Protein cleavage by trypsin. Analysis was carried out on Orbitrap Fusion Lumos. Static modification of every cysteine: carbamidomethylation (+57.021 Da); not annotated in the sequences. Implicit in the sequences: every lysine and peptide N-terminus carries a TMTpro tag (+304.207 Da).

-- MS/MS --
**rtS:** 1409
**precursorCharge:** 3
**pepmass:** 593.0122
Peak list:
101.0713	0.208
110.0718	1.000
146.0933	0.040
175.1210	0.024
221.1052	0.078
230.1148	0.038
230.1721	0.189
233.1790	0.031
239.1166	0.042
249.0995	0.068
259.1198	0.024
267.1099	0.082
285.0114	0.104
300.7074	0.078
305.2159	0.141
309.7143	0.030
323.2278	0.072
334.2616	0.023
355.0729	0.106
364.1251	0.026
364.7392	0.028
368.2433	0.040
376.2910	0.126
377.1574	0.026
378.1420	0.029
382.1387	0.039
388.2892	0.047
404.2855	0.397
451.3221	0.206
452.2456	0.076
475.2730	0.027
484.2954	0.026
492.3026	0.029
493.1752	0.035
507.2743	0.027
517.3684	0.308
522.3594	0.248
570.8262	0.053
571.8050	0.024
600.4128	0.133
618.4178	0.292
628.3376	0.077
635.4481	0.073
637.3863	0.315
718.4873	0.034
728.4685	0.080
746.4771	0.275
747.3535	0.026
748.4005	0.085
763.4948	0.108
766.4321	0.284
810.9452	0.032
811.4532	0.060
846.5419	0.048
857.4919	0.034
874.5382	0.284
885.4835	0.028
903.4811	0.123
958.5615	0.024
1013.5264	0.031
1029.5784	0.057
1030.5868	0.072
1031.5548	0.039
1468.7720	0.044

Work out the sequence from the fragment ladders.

The 3+ precursor at m/z 593.0122 corresponds to a neutral mass of 1776.015 Da.

Beginning at water plus a proton (19.018), read the y ions from the C-terminus:
y1 451.3221: +432.3043 = K(+304.21)
y2 522.3594: +71.0373 = A
y3 637.3863: +115.0269 = D
y4 766.4321: +129.0458 = E
y5 903.4811: +137.0490 = H
y6 1031.5548: +128.0737 = Q
Difference between MH+ and the last y ion: 745.47 = a gap, not read here

Starting from a proton (1.007), the b series reads from the N-terminus:
b1 404.2855: +403.2782 = V with the terminal +304.21
b2 517.3684: +113.0829 = L/I
b3 618.4178: +101.0494 = T
b4 746.4771: +128.0593 = Q
b5 874.5382: +128.0611 = Q

matched_peptide = VLTQQHEDAK; calculated_mass = 1776.003 Da. Caveat: nothing in these steps tells L from I.

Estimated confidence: 99%
Marked peaks: 101.0713 [Imm-Q], 110.0718 [Imm-H], 230.1148 [int TQ], 239.1166 [int HE-28], 249.0995 [int HE-18], 267.1099 [int HE], 305.2159 [intact tag], 364.1251 [int HED-18], 376.2910 [a1], 382.1387 [int HED], 404.2855 [b1], 451.3221 [y1], 452.2456 [y5(2+)], 507.2743 [y6-18(2+)], 517.3684 [b2], 522.3594 [y2], 570.8262 [b7(2+)], 600.4128 [b3-18], 618.4178 [b3], 628.3376 [b8(2+)], 637.3863 [y3], 728.4685 [b4-18], 746.4771 [b4], 766.4321 [y4], 846.5419 [a5], 874.5382 [b5], 885.4835 [y5-18], 903.4811 [y5], 1013.5264 [y6-18], 1031.5548 [y6]